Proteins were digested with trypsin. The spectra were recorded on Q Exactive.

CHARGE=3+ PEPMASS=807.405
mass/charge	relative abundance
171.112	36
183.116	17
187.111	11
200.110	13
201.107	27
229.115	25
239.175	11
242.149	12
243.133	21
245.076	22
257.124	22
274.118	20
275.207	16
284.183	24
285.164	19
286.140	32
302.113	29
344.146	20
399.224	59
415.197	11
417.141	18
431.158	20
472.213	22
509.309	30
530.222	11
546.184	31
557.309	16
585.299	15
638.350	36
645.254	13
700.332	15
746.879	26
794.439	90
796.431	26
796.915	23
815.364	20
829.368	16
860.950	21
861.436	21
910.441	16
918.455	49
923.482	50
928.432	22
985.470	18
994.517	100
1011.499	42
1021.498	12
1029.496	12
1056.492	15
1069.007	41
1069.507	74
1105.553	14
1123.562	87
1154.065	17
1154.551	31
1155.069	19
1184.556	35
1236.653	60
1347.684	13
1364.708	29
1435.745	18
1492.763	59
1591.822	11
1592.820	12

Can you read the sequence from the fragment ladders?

Precursor record: m/z 807.405 | charge 3+ | neutral mass 2419.193 Da.

y fragments, read from the C-terminus, starting with one water and one proton (19.018):
y2 275.207: +256.189 = possibly K + K
y4 509.309: +234.102 = a gap that may be A + Y, or F + S, or H + P (this step gives no order)
y5 638.350: +129.041 = E
y? 794.439: +156.089 = a gap that may be R, or G + V (this step gives no order)
y? 923.482: +129.043 = E
y? 994.517: +71.035 = A
y? 1123.562: +129.045 = E
y? 1236.653: +113.091 = L/I
y? 1364.708: +128.055 = Q
y? 1435.745: +71.037 = A
y? 1492.763: +57.018 = G
y? 1591.822: +99.059 = V
Gap from the last y ion to MH+: 828.38 = a gap that this step does not resolve

From the N-terminus, the b series, with one proton (1.007) as its origin:
b2 171.112: +170.105 = a gap that may be A + V, or G + L/I (this step gives no order)
b4 399.224: +228.112 = a gap that may be D + L/I, or E + V, or M + P (this step gives no order)
b5 585.299: +186.075 = W
b6 700.332: +115.033 = D
b7 829.368: +129.036 = E
b8 928.432: +99.064 = V
b9 985.470: +57.038 = G
b10 1056.492: +71.022 = A
b11 1184.556: +128.064 = Q

Result: <gap 170.105><gap 228.112>WDEVGAQLEAE<gap 156.089>E<gap 234.102><gap 256.189>, incomplete where a mass is shown. L stands for leucine or isoleucine, which have the same mass.

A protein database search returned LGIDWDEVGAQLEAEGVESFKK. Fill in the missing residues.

LG weighs 170.106, for the gap of 170.105.
ID weighs 228.111, for the gap of 228.112.
GV weighs 156.090, for the gap of 156.089.
SF weighs 234.100, for the gap of 234.102.
KK weighs 256.190, for the gap of 256.189.
Peptide mass: 2419.191 Da (calculated).

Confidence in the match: 99%
Assigned peaks:
275.207	y(2)
509.309	y(4)
638.350	y(5)
794.439	y(7)
923.482	y(8)
994.517	y(9)
1123.562	y(10)
1236.653	y(11)
1364.708	y(12)
1435.745	y(13)
1492.763	y(14)
746.879	y(14)^2
1591.822	y(15)
796.431	y(15)^2
860.950	y(16)^2
918.455	y(17)^2
1011.499	y(18)^2
1069.007	y(19)^2
1154.065	y(21)^2
171.112	b(2)
399.224	b(4)
585.299	b(5)
700.332	b(6)
829.368	b(7)
928.432	b(8)
985.470	b(9)
1056.492	b(10)
1184.556	b(11)
1105.553	y(10)-18
1347.684	y(12)-17
910.441	b(8)-18
557.309	a(5)
242.149	internal-QL
243.133	internal-LE
245.076	internal-DE
257.124	internal-GAQ
274.118	internal-DW-28
286.140	internal-GID
302.113	internal-DW
344.146	internal-DEV
415.197	internal-IDW
417.141	internal-DWD
431.158	internal-WDE
530.222	internal-IDWD
546.184	internal-DWDE
1069.507	y(19)^2 M+1
1592.820	y(15) M+1